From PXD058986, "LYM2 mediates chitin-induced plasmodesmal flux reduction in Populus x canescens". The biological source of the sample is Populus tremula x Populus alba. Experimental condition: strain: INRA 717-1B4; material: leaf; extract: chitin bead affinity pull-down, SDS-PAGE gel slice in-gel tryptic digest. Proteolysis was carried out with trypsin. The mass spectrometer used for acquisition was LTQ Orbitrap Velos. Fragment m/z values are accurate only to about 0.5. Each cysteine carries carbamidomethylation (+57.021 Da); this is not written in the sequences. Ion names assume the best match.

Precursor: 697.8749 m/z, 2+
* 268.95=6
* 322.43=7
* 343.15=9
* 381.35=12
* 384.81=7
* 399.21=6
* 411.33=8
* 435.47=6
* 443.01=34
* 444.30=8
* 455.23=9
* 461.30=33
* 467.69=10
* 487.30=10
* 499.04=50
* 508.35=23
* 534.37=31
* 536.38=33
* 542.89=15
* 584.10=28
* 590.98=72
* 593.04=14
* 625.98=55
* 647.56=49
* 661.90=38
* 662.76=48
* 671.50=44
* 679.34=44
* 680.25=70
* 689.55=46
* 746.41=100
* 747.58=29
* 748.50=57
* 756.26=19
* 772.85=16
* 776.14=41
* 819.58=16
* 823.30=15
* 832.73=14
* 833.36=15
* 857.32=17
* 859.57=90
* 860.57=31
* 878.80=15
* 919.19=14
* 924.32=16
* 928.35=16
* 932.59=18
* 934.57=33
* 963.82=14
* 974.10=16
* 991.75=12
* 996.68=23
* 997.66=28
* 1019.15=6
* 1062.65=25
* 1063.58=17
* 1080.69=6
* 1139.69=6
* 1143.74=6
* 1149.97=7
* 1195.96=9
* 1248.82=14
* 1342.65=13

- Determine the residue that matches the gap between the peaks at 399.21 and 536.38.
  Between the peaks lies a gap of 137.17, matching histidine (H), for which the residue mass is 137.06.

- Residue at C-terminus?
  K = lysine.

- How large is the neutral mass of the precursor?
  By the relation M = (m/z − 1.00728) × 2, M is 1393.735 Da.

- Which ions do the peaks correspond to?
  746.41: y6
859.57: y7
590.98: y10^2+
748.50: b7
499.04: y8^2+
647.56: y5
934.57: b9
461.30: y3
536.38: b5
860.57: y7 isotope
534.37: y9^2+
747.58: y6 isotope
1062.65: b10
508.35: a5
996.68: y8
1063.58: b10 isotope
819.58: b8
1248.82: b11
381.35: b4-H2O
444.30: y3-NH3
399.21: b4

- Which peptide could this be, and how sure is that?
  VDLAHIVADQWK
P(correct): 99%

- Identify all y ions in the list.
  y3, y5, y6, y7, y8, y9 and y10.

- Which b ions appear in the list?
  b4, b5, b7, b8, b9, b10 and b11.